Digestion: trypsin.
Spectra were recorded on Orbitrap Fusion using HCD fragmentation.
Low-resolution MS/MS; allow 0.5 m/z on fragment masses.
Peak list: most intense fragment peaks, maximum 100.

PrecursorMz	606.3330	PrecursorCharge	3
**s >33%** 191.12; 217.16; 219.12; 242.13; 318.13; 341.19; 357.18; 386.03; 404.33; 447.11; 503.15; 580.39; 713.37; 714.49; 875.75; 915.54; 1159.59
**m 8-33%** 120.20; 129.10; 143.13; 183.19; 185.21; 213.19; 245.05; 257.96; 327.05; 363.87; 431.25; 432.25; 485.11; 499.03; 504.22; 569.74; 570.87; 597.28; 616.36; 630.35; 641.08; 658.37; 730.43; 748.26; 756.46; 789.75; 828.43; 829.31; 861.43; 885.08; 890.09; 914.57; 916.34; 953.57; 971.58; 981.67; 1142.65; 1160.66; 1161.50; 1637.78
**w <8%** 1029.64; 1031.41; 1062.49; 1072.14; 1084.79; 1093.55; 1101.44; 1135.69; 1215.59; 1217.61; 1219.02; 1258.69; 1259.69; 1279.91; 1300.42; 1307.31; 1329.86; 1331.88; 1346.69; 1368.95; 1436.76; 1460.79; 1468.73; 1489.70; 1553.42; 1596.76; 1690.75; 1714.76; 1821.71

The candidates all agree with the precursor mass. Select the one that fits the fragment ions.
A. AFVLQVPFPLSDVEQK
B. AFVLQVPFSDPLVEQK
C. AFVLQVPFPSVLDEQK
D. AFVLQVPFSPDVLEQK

Option: B; peptide: AFVLQVPFSDPLVEQK. The b and y ions that match come to 11 for A, 15 for B, 10 for C and 13 for D.

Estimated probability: 99%
Peak annotations: 404.33 = y3 +EQK, 503.15 = y4 +V, 616.36 = y5 +L, 713.37 = y6 +P, 357.18 = y6^2, 828.43 = y7 +D, 915.54 = y8 +S, 1062.49 = y9 +F, 1159.59 = y10 +P, 580.39 = y10^2, 1258.69 = y11 +V, 219.12 = b2 +AF, 318.13 = b3 +V, 431.25 = b4 +L, 658.37 = b6 +QV, 129.10 = y1-18, 971.58 = b9-18, 191.12 = a2, 120.20 = F immonium, 714.49 = y6+i, 829.31 = y7+i, 916.34 = y8+i, 1160.66 = y10+i